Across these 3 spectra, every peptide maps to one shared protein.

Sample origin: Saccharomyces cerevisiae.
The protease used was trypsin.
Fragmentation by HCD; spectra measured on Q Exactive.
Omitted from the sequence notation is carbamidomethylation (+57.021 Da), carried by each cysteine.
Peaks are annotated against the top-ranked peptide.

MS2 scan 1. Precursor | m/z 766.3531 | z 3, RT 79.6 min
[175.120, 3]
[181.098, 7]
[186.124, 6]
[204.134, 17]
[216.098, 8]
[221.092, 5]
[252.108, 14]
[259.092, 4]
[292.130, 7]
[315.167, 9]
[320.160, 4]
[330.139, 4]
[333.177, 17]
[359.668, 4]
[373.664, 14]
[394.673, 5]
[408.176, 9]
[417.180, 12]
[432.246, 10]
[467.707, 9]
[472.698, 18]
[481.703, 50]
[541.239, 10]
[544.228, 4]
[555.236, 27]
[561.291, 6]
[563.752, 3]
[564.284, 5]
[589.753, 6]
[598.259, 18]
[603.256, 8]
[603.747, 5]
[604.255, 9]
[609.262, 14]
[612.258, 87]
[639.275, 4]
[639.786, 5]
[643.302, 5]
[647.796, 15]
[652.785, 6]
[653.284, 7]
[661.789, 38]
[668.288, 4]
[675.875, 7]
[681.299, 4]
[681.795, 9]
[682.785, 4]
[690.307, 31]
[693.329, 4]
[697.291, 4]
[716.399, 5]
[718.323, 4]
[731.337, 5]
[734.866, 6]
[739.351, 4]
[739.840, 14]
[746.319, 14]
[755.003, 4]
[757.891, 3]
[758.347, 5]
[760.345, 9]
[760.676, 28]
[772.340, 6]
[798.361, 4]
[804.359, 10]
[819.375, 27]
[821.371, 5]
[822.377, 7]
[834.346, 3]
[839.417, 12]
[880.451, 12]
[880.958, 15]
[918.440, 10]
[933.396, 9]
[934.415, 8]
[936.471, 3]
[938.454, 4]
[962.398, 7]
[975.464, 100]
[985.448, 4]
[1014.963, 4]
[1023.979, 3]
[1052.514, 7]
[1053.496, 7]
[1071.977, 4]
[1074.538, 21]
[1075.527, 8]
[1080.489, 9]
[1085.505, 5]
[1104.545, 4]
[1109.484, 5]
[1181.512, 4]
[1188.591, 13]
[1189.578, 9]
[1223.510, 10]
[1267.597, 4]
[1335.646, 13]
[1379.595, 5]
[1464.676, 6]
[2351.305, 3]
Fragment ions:
204.13 → y2+
333.18 → y3+
432.25 → y4+
561.29 → y5+
819.38 → y7+
918.44 → y8+
975.46 → y9+
1074.54 → y10+
1335.65 → y12+
1464.68 → y13+
1080.49 → y19++
252.11 → b2+
609.26 → b5+
746.32 → b6+
373.66 → b6++
417.18 → b7++
962.40 → b8+
481.70 → b8++
555.24 → b9++
1223.51 → b10+
612.26 → b10++
661.79 → b11++
1379.60 → b12+
690.31 → b12++
739.84 → b13++
804.36 → b14++
933.40 → b16++
186.12 → y2-H2O+
315.17 → y3-H2O+
1014.96 → y18-NH3++
1071.98 → y19-NH3++
408.18 → b7-H2O++
472.70 → b8-H2O++
603.26 → b10-H2O++
603.75 → b10-NH3++
652.79 → b11-H2O++
653.28 → b11-NH3++
681.30 → b12-H2O++
681.80 → b12-NH3++
718.32 → a6+
760.35 → p-H2O+++
760.68 → p-NH3+++
259.09 → internal EE
Ranking:
1. HNEIDHSEFNVGVEEEVEGK 99%

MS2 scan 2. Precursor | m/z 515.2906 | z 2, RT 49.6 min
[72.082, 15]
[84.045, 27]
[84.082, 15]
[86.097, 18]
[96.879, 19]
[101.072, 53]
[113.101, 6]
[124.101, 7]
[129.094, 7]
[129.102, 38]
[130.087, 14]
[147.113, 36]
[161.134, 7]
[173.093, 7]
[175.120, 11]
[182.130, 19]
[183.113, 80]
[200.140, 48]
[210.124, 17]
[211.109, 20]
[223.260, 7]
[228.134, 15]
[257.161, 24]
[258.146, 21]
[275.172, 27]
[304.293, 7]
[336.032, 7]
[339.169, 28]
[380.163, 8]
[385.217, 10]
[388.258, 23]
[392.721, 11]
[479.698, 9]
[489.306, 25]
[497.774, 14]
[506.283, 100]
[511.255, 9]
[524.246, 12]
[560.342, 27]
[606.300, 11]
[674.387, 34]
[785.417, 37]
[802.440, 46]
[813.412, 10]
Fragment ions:
147.11 → y1+
275.17 → y2+
388.26 → y3+
489.31 → y4+
560.34 → y5+
674.39 → y6+
802.44 → y7+
228.13 → b2+
129.10 → y1-H2O+
130.09 → y1-NH3+
257.16 → y2-H2O+
258.15 → y2-NH3+
785.42 → y7-NH3+
392.72 → y7-H2O++
210.12 → b2-H2O+
211.11 → b2-NH3+
339.17 → b3-NH3+
524.25 → b5-NH3+
101.07 → a1+
200.14 → a2+
506.28 → p-H2O++
173.09 → internal AT
72.08 → immonium V
84.05 → immonium Q-NH3
84.08 → immonium K-NH3
86.10 → immonium L/I
Ranking:
1. QVQNATLQK 99%

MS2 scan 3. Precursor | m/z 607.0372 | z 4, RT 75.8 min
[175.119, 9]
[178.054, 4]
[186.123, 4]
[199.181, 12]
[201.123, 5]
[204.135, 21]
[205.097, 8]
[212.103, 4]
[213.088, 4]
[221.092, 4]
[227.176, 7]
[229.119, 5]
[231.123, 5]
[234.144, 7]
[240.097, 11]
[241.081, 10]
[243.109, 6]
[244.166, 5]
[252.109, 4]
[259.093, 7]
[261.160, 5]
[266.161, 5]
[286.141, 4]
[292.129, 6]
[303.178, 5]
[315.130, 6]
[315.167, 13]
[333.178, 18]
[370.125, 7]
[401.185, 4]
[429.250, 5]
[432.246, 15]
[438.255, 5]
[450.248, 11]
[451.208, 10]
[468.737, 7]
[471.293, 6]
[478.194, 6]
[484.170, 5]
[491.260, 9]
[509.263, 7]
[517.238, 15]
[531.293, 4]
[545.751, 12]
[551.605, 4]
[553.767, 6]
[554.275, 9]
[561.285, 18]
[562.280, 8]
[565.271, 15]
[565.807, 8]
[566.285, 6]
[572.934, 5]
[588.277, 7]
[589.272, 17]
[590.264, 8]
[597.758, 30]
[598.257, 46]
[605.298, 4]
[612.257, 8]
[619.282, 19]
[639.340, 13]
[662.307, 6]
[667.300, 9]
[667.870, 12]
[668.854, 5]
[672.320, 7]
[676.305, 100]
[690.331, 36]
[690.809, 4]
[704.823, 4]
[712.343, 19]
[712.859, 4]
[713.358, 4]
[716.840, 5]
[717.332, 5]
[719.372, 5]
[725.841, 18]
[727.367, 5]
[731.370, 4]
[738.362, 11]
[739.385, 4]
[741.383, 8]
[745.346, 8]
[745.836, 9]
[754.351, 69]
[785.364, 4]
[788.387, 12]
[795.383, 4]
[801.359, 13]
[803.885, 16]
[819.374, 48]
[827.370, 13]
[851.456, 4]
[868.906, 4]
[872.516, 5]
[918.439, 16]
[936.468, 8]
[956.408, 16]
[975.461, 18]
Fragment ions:
204.14 → y2+
333.18 → y3+
432.25 → y4+
561.29 → y5+
690.33 → y6+
819.37 → y7+
918.44 → y8+
975.46 → y9+
266.16 → b2+
545.75 → b9++
619.28 → b10++
676.31 → b11++
451.21 → b11+++
725.84 → b12++
754.35 → b13++
803.89 → b14++
186.12 → y2-H2O+
315.17 → y3-H2O+
672.32 → y6-H2O+
801.36 → y7-H2O+
401.19 → y7-H2O++
605.30 → b5-NH3+
667.30 → b11-H2O++
716.84 → b12-H2O++
717.33 → b12-NH3++
745.35 → b13-H2O++
745.84 → b13-NH3++
201.12 → internal ID-CO
229.12 → internal ID
241.08 → internal EE-H2O
252.11 → internal HN
259.09 → internal EE
286.14 → internal GVE
478.19 → internal SEFN
Ranking:
1. KHNEIDHSEFNVGVEEEVEGK 99%

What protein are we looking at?
rRNA-processing protein EBP2 (EBP2, P36049).

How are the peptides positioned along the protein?
QVQNATLQK (317-325), KHNEIDHSEFNVGVEEEVEGK (345-365), HNEIDHSEFNVGVEEEVEGK (346-365).

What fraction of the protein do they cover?
Of the 427 residues in the protein, the peptides cover 30, or 7%.